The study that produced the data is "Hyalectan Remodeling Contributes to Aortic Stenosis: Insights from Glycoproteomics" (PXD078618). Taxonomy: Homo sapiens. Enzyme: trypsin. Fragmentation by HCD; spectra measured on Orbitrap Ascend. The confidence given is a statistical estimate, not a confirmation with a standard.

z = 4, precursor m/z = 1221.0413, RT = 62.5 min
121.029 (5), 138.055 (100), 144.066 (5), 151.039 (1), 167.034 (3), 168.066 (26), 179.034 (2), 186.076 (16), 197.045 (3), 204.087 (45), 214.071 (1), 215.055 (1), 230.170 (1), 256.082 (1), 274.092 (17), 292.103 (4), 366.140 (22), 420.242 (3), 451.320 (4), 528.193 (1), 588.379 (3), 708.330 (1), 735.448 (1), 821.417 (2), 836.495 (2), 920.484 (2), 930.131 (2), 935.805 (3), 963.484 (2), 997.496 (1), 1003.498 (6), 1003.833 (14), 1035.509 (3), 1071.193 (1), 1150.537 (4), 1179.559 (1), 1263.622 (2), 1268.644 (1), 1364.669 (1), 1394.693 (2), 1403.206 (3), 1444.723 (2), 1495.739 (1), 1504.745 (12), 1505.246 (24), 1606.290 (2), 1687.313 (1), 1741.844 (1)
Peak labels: oxonium HexNAc fragment (138.06), oxonium HexNAc fragment (144.07), oxonium HexNAc-2H2O (168.07), oxonium HexNAc-H2O (186.08), oxonium HexNAc (204.09), oxonium NeuAc-H2O (274.09), oxonium NeuAc (292.10), oxonium HexHexNAc (366.14), b1 (420.24), y1 (451.32), oxonium Hex2HexNAc (528.19), y2 (588.38), b3 (708.33), y3 (735.45), b4 (821.42), y4 (836.50), b5 (920.48), Y0+++ (935.81), Y1+++ (1003.50), Y1+++ iso1 (1003.83), b6 (1035.51), Y2+++ (1071.19), b7 (1150.54), b8 (1263.62), b9 (1364.67), Y0++ (1403.21), Y1++ (1504.75), Y1++ iso1 (1505.25), Y2++ (1606.29), Y3++ (1687.31)
Suggested sequence: (tmtpro)-DQC(cam)IVDDITYNVN(HexNAc4Hex6NeuAc1)DTFHK(tmtpro)
Certainty: 90%
Modifications: a TMTpro tag on the N-terminus, carbamidomethylation on C3, an N-glycan of composition HexNAc4Hex6NeuAc1 on N13 and a TMTpro tag on K18
Theoretical neutral mass: 4880.1235 Da
Explained intensity: 91%
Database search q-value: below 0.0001
Protein match: Fibronectin (FN1, P02751)
Species: Homo sapiens
Stretches of unproven order: Q2-C3, Y10-D14